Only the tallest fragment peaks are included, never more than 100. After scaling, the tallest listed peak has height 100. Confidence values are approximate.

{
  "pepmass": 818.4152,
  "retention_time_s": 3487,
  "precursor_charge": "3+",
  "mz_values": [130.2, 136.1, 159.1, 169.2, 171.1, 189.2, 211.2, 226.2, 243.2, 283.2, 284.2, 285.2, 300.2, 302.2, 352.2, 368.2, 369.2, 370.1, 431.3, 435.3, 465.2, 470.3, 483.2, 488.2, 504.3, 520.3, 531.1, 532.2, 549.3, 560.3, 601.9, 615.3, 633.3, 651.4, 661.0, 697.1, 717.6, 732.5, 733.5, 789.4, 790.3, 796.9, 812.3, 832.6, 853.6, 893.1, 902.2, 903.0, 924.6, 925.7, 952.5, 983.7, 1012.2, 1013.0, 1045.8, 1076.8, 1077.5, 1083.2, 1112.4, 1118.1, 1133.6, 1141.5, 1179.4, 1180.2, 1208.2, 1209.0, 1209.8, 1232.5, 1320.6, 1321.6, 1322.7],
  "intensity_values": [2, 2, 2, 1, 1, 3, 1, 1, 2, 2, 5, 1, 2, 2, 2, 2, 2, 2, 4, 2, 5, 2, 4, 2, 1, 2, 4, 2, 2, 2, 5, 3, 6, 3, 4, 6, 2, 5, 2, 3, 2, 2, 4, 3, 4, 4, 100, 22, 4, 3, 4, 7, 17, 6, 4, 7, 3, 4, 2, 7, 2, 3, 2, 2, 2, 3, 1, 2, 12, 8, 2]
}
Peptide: TSLEGYPAGGSLPYSIQTAEKQR (very high)
PTMs: none; Elemental formula: C107H169N29O37; Precursor mass error: +0.1 ppm; Share of listed intensity explained: 53%; Cleavages seen: 8 of 22; Protein's organism: Mus musculus; Observed mass: 2452.224 Da; Order taken from the database: T1-S2, L3-G5, A8-G9, G10-S11, P13-Q17, T18-R23
Peaks accounted for: imm(Y) = 136.1, b2 = 189.2, b3-H2O = 284.2, b5-H2O = 470.3, b6-H2O = 633.3, b6 = 651.4, y11^2+ = 661.0, y12^2+ = 717.6, y6 = 732.5, y6 isotope = 733.5, y14^2+ = 789.4, y16^2+ = 853.6, y17^2+ = 902.2, y18^2+ = 983.7, y19^2+ or b20^2+ = 1012.2, b12 = 1133.6, y11 = 1320.6, y11 isotope = 1321.6

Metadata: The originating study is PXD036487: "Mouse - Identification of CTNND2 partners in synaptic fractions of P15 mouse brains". Origin (species): Mus musculus. Recorded for this sample: strain: Swiss; material: brain synaptic membrane fraction; time: postnatal day 15. Proteolytic enzyme: trypsin. The fragmentation method was HCD, and the measurements were made on Orbitrap Fusion. Expect fragment mass errors of up to 0.5 m/z.